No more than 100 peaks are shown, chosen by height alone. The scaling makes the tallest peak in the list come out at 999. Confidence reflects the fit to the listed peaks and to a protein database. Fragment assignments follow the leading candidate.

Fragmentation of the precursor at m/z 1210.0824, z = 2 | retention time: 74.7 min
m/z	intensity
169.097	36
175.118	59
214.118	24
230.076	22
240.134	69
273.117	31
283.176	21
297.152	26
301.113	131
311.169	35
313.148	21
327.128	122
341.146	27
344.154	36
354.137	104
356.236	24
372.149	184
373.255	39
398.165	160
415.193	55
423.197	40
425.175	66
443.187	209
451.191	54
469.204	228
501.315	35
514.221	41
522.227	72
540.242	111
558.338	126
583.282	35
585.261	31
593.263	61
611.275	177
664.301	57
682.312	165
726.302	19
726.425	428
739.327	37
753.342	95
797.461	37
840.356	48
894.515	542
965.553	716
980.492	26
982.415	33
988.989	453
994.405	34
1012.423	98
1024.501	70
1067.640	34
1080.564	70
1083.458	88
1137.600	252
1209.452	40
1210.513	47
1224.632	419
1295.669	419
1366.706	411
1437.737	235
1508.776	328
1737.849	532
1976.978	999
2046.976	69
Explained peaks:
175.118	y1
373.255	y2
501.315	y4
558.338	y5
726.425	y7
797.461	y8
894.515	y9
965.553	y10
1080.564	y11
1137.600	y12
1224.632	y13
1295.669	y14
1366.706	y15
1437.737	y16
1508.776	y17
1737.849	y20
1976.978	y23
988.989	y23^2
1024.501	y24^2
230.076	b3
301.113	b4
372.149	b5
443.187	b6
540.242	b7
611.275	b8
682.312	b9
739.327	b10
982.415	b13
354.137	b5-H2O
425.175	b6-H2O
522.227	b7-H2O
593.263	b8-H2O
664.301	b9-H2O
273.117	a4
344.154	a5
415.193	a6
583.282	a8
169.097	internal AP
214.118	internal AAA
240.134	internal AAP
311.169	internal AAAP
341.146	internal GDAP
469.204	internal PAAGGD
Top candidate: GGDAAAPAAGGDAAAASGDAPAPAGGAK(+70.04)R (strong)
Calculated monoisotopic mass: 2418.1524 Da; Precursor mass error: -0.9 ppm; Backbone bonds with an ion: 23 of 28; From protein: C2H2-type domain-containing protein (CHLRE_03g152150v5, A8J2L0); Species: Chlamydomonas reinhardtii; Neutral mass: 2418.150 Da; Order taken from the database: G1-D3, G11-D12, P23-A24, G26-A27

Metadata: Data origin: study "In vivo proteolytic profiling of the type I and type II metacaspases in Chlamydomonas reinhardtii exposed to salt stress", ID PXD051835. The sample was sourced from Chlamydomonas reinhardtii. Digestion was done with trypsin. Tandem mass spectra were obtained on Q Exactive HF.